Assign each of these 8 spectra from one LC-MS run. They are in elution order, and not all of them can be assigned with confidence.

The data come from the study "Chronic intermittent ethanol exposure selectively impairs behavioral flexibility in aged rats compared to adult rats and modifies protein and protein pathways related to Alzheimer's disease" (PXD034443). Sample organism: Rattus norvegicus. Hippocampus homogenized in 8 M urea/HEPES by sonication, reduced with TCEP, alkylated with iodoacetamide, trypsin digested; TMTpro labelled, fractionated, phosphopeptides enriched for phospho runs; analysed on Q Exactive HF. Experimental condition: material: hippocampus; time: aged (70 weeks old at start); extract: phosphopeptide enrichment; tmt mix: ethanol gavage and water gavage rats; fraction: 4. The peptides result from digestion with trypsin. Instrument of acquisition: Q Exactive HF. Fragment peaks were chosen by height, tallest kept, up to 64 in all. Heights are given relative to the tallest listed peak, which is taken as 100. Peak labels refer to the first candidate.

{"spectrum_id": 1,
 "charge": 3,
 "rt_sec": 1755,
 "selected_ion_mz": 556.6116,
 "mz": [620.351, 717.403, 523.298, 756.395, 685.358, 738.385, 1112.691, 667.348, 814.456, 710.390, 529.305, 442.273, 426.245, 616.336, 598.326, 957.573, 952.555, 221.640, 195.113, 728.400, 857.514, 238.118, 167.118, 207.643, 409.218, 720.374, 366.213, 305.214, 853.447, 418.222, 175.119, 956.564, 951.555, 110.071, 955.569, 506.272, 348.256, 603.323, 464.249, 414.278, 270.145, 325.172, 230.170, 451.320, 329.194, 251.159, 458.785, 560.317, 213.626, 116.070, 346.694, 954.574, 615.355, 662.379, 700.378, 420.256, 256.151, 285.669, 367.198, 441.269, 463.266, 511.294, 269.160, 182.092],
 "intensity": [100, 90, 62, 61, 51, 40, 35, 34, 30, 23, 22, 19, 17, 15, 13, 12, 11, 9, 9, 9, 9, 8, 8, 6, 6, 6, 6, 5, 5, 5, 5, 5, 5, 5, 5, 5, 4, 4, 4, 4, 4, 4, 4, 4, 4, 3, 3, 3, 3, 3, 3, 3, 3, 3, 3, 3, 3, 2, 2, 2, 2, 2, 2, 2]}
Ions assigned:
- 110.07: immonium H
- 167.12: int PP-CO
- 175.12: y1
- 195.11: int PP
- 213.63: y4²⁺
- 221.64: b1²⁺
- 256.15: b2-H2O²⁺
- 305.21: whole tag
- 329.19: y3
- 409.22: y4-NH3
- 414.28: a1
- 426.25: y4
- 442.27: b1
- 506.27: y5-NH3
- 511.29: b2-H2O
- 523.30: y5
- 529.31: b2
- 598.33: b3-H2O
- 603.32: y6-NH3
- 616.34: b3
- 620.35: y6
- 685.36: b4-H3PO4
- 700.38: y7-NH3
- 717.40: y7
- 756.40: b5-H3PO4
- 814.46: y8
- 853.45: b6-H3PO4
Best hit: [+304.2071]-HSSS[+79.9663]APPPPPPGR (confidence 0.95)
Formula: C64[13C]7H112N19[15N]2O23P; Calculated mass: 1666.8153 Da

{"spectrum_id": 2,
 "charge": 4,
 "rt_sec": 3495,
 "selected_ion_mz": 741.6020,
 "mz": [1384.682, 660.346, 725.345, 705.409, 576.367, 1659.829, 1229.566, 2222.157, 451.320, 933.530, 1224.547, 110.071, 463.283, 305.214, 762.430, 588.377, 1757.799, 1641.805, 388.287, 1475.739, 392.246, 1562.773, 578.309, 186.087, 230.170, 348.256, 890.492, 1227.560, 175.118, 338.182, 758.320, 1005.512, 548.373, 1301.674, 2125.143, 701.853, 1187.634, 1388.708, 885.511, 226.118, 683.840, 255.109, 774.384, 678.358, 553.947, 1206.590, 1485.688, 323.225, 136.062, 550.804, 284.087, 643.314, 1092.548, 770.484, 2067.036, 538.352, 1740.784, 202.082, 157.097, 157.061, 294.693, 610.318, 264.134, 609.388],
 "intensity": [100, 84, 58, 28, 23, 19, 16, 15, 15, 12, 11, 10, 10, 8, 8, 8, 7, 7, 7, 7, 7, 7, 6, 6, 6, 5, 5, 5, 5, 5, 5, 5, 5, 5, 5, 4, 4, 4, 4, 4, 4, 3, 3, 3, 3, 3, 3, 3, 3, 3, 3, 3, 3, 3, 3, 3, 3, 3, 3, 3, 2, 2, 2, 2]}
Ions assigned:
- 110.07: immonium H
- 294.69: y2²⁺
- 305.21: whole tag
- 392.25: b1
- 451.32: y1
- 463.28: b2
- 548.37: a3
- 550.80: y7-H3PO4²⁺
- 576.37: b3
- 588.38: y2
- 643.31: y8²⁺
- 705.41: b4
- 762.43: b5
- 770.48: y4-H3PO4
- 885.51: y5-H3PO4
- 890.49: b6
- 1005.51: b7
- 1092.55: b8
- 1187.63: y8-H3PO4
- 1206.59: b9
- 1301.67: y9-H3PO4
- 1388.71: y10-H3PO4
- 1475.74: y11-H3PO4
- 1562.77: y12-H3PO4
- 1659.83: y13-H3PO4
- 1740.78: y13-NH3
- 1757.80: y13
Best hit: [+304.2071]-SALEGQDSNPSSSNSSQDS[+79.9663]LHK[+304.2071] (confidence 0.75); alternatively [+304.2071]-SALEGQDSNPSSSNSS[+79.9663]QDSLHK[+304.2071] (confidence 0.25)
Same sequence; the site is what is uncertain.

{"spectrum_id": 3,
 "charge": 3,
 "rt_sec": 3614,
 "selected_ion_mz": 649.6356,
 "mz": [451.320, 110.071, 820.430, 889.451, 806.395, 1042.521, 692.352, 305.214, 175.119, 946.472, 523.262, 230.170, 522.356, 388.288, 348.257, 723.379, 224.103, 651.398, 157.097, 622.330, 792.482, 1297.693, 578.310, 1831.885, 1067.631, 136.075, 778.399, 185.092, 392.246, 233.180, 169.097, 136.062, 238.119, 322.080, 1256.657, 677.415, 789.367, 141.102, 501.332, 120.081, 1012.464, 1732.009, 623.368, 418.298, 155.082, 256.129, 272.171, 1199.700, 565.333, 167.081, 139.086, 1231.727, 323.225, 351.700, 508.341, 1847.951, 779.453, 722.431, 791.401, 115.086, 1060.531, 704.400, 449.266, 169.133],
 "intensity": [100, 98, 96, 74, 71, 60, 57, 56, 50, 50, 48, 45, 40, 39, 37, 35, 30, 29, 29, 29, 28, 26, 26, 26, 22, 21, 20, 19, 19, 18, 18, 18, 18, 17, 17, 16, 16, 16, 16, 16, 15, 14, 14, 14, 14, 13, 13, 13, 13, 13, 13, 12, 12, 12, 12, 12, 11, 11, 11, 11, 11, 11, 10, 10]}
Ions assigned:
- 120.08: immonium F
- 175.12: y1
- 305.21: whole tag
- 322.08: int PGS[+79.9663]
- 392.25: b1
- 449.27: b2
- 523.26: y4
- 578.31: b3
- 622.33: y5
- 692.35: b4
- 723.38: y6
- 778.40: a5
- 789.37: b5-NH3
- 806.40: b5
- 820.43: y7
- 889.45: y8-H3PO4
- 946.47: y9-H3PO4
Best hit: [+304.2071]-SGENNPGS[+79.9663]PTVSNFR (confidence 0.99)
Formula: C72[13C]7H125N22[15N]2O31P; Calculated mass: 1945.8856 Da

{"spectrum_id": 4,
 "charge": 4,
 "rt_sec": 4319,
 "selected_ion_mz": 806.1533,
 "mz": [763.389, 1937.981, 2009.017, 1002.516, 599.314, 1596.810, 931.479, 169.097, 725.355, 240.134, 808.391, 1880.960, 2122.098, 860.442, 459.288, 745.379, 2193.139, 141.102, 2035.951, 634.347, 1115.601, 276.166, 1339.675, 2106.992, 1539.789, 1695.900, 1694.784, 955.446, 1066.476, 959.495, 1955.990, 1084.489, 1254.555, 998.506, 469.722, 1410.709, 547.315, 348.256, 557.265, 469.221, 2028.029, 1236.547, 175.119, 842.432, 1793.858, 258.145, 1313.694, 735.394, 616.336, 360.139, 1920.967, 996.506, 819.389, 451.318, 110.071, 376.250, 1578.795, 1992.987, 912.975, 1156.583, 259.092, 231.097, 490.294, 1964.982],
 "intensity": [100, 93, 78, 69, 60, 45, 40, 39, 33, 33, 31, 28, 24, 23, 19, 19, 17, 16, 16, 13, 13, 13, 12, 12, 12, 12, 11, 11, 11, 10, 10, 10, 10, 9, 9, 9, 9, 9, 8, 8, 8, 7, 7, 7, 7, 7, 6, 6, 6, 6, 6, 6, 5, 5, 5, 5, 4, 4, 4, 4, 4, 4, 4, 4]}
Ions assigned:
- 141.10: int PA-CO
- 169.10: int PA
- 175.12: y1
- 231.10: int ET
- 240.13: int PAA
- 276.17: y2
- 490.29: b2
- 547.32: b3
- 599.31: y5
- 616.34: b4-H2O
- 634.35: b4
- 735.39: a5
- 745.38: b5-H2O
- 763.39: b5
- 819.39: y14²⁺
- 842.43: b6-H2O
- 860.44: b6
- 931.48: b7
- 959.50: y9-H3PO4
- 1002.52: b8
- 1115.60: b9
- 1313.69: y12-H3PO4
- 1539.79: y14-H3PO4
- 1596.81: y15-H3PO4
- 1694.78: y15
- 1793.86: y16
- 1880.96: y18-H3PO4
- 1937.98: y19-H3PO4
- 2009.02: b19
- 2035.95: y19
- 2106.99: y20
- 2122.10: y21-H3PO4
- 2193.14: y22-H3PO4
Best hit: [+304.2071]-GQGSEPAAIAGGQVGPETPRPPPS[+79.9663]PPETR (confidence 0.90); alternatively [+304.2071]-GQGSEPAAIAGGQVGPET[+79.9663]PRPPPSPPETR (confidence 0.05)
Same sequence; the site is what is uncertain.
Formula: C129[13C]7H219N38[15N]2O48P; Calculated mass: 3220.5839 Da

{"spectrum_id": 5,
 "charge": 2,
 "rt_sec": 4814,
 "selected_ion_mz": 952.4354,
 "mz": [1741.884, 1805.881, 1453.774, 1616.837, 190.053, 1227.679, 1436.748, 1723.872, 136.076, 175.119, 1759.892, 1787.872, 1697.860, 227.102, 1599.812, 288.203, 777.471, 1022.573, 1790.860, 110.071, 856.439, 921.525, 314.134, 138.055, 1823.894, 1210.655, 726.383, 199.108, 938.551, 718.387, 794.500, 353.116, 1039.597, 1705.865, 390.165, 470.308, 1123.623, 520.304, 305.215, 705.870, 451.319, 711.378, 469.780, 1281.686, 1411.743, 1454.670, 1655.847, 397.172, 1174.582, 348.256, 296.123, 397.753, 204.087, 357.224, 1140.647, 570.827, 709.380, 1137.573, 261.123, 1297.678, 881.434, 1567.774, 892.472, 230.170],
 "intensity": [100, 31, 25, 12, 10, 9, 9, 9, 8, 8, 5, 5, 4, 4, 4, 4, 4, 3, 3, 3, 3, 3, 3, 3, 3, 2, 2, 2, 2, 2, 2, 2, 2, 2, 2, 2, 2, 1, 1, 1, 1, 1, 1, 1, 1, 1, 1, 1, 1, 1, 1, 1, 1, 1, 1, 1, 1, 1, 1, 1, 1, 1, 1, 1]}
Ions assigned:
- 136.08: immonium Y
- 175.12: y1
- 190.05: b1
- 288.20: y2
- 296.12: int PES-H2O
- 314.13: int PES
- 353.12: b2
- 357.22: y3-H3PO4
- 390.17: int YPE
- 469.78: y9-H3PO4²⁺
- 470.31: y4-H3PO4
- 520.30: y10-H3PO4²⁺
- 570.83: y11-H3PO4²⁺
- 794.50: y7-H3PO4
- 892.47: y7
- 938.55: y9-H3PO4
- 1039.60: y10-H3PO4
- 1137.57: y10
- 1140.65: y11-H3PO4
- 1227.68: y12-H3PO4
- 1453.77: y14-H3PO4
- 1616.84: y15-H3PO4
Best hit: [+42.0106]-M[+15.9949]YPESTTGSPARLS[+79.9663]LR (confidence 0.99)
Formula: C77H127N22O30PS; Calculated mass: 1902.8547 Da

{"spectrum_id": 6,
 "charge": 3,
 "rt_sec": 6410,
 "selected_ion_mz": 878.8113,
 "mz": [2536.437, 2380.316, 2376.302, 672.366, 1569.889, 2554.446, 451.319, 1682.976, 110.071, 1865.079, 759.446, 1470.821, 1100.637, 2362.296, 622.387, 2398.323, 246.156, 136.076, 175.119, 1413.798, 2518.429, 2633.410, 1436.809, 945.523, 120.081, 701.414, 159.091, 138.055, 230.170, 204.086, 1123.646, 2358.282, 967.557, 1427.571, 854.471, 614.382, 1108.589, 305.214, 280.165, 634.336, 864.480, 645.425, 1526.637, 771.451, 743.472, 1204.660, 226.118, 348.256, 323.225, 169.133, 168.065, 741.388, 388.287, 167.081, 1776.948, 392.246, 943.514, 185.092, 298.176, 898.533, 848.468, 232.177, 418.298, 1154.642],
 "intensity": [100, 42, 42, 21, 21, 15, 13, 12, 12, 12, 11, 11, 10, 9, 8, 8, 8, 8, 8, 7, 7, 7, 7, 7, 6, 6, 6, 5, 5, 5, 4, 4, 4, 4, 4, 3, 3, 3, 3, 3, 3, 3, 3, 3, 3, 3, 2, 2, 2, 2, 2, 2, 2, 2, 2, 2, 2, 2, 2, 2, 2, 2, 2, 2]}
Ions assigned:
- 175.12: y1
- 246.16: y2
- 280.17: int PSL-H2O
- 298.18: int PSL
- 305.21: whole tag
- 418.30: b1
- 672.37: y6
- 741.39: y7-H3PO4
- 743.47: b4-NH3
- 854.47: y8-H3PO4
- 898.53: b14²⁺
- 967.56: y9-H3PO4
- 1100.64: b7
- 1123.65: y11-H3PO4
- 1154.64: b8-NH3
- 1413.80: b10
- 1436.81: y14-H3PO4
- 1470.82: b11
- 1569.89: b12
- 1682.98: b13
- 1776.95: y17-H3PO4
- 1865.08: b15-H3PO4
Best hit: [+304.2071]-LVSRPQDALEGVILS[+79.9663]PSLEAR (confidence 0.99)
Formula: C106[13C]7H194N29[15N]2O38P; Calculated mass: 2633.4114 Da

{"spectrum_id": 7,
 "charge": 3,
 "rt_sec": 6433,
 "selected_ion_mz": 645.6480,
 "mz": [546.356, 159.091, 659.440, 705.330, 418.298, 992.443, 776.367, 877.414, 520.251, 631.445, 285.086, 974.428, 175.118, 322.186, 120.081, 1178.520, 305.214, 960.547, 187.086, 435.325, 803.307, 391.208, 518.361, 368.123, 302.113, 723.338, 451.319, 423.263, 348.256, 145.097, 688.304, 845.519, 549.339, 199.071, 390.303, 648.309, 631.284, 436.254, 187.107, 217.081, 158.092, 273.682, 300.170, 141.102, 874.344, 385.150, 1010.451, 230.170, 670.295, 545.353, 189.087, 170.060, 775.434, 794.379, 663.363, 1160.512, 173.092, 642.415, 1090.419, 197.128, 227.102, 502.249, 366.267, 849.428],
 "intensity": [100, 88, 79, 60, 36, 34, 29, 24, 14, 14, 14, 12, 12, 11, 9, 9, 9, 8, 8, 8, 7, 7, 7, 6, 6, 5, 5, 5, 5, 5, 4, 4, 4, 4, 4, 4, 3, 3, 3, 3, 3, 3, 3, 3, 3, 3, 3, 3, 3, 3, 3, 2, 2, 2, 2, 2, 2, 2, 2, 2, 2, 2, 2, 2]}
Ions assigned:
- 120.08: immonium F
- 145.10: int TA-CO
- 158.09: y1-NH3
- 159.09: immonium W
- 173.09: int TA
- 175.12: y1
- 189.09: int DT-CO
- 199.07: int DT-H2O
- 217.08: int DT
- 300.17: int IW
- 302.11: int WD
- 305.21: whole tag
- 322.19: y2
- 390.30: a1
- 391.21: y3-H3PO4
- 418.30: b1
- 518.36: a2
- 520.25: y4-H3PO4
- 546.36: b2
- 631.45: a3
- 642.42: b3-NH3
- 648.31: y5-H3PO4
- 659.44: b3
- 705.33: y6-H3PO4
- 776.37: y7-H3PO4
- 803.31: y6
- 845.52: b4
- 874.34: y7
- 877.41: y8-H3PO4
- 960.55: b5
- 992.44: y9-H3PO4
- 1090.42: y9
- 1178.52: y10-H3PO4
Best hit: [+304.2071]-LQIWDTAGQES[+79.9663]FR (confidence 0.99)
Formula: C77[13C]7H129N20[15N]2O28P; Calculated mass: 1933.9260 Da

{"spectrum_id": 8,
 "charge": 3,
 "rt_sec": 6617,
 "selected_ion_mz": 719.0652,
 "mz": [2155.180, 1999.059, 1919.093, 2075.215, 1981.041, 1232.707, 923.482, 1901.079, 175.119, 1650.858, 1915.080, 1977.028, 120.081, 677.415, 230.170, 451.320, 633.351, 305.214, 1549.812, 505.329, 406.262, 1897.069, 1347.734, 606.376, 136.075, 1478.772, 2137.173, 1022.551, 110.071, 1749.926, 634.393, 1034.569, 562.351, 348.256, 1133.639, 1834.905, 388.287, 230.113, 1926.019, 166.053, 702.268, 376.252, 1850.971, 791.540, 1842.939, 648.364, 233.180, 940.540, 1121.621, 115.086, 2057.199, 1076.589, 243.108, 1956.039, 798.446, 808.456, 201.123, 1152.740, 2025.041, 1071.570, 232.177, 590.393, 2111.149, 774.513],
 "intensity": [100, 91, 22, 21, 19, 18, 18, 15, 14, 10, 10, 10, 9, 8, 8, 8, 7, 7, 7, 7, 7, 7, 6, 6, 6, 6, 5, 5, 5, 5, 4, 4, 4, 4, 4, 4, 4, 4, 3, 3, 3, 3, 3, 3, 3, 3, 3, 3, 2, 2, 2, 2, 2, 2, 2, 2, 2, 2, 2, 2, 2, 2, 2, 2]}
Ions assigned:
- 136.08: immonium Y
- 175.12: y1
- 305.21: whole tag
- 406.26: b1
- 505.33: b2
- 590.39: y2-NH3
- 606.38: b3
- 677.42: b4
- 774.51: y4-NH3
- 791.54: y4
- 808.46: b5
- 923.48: b6
- 1022.55: b7
- 1034.57: y5
- 1121.62: b8
- 1133.64: y6
- 1232.71: y7
- 1347.73: y8
- 1478.77: y9
- 1549.81: y10
- 1650.86: y11
- 1749.93: y12
- 2155.18: prec
Best hit: [+304.2071]-TVTAMDVVY[+79.9663]ALK[+304.2071]R (confidence 0.99)
Formula: C81[13C]14H162N19[15N]4O28PS; Calculated mass: 2154.1769 Da